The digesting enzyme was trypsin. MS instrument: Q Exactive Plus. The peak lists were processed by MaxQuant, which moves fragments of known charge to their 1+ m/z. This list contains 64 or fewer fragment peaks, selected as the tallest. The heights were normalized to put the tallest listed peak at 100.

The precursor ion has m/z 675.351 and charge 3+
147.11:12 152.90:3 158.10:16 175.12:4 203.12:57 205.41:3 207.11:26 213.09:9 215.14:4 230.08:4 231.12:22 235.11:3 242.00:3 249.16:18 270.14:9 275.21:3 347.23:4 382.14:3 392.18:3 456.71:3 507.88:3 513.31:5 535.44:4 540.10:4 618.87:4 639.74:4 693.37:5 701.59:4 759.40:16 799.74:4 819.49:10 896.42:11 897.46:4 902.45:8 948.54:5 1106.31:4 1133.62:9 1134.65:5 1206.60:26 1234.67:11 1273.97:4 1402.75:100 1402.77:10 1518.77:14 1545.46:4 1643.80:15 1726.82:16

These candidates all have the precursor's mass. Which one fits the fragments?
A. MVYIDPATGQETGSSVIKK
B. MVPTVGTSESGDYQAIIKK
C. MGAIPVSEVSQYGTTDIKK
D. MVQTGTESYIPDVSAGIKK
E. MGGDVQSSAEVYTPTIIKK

(A)

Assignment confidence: very strong
Explained peaks: y1 (147.11); a2 (203.12); internal DP (213.09); b2 (231.12); internal PAT (270.14); y2 (275.21); internal YID (392.18); y14-17^2 (693.37); y15^2 (759.40); y8 (819.49); y17^2 (897.46); y9 (948.54); y11 (1133.62); y12 (1234.67); y14 (1402.75)